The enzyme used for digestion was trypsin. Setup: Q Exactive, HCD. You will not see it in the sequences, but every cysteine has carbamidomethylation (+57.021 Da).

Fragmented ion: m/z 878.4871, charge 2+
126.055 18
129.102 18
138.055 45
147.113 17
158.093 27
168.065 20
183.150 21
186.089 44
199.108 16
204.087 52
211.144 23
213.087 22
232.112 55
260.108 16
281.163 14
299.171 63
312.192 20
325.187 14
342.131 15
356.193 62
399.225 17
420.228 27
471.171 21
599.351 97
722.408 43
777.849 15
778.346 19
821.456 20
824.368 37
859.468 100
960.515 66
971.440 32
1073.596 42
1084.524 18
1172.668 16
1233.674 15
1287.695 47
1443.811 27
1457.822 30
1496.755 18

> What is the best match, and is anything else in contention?
NALGIDVLTPYPNLQK (high)

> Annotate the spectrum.
129.10 -> y1-H2O; 147.11 -> y1; 158.09 -> a2; 186.09 -> b2; 199.11 -> internal TP; 281.16 -> b3-H2O; 299.17 -> b3; 312.19 -> internal LTP; 325.19 -> internal PNL; 356.19 -> b4; 399.23 -> internal LGID; 599.35 -> y5; 821.46 -> y15^2+; 859.47 -> y7; 960.52 -> y8; 1073.60 -> y9; 1172.67 -> y10; 1287.70 -> y11

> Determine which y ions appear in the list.
y1, y5, y7, y8, y9, y10, y11 and y15.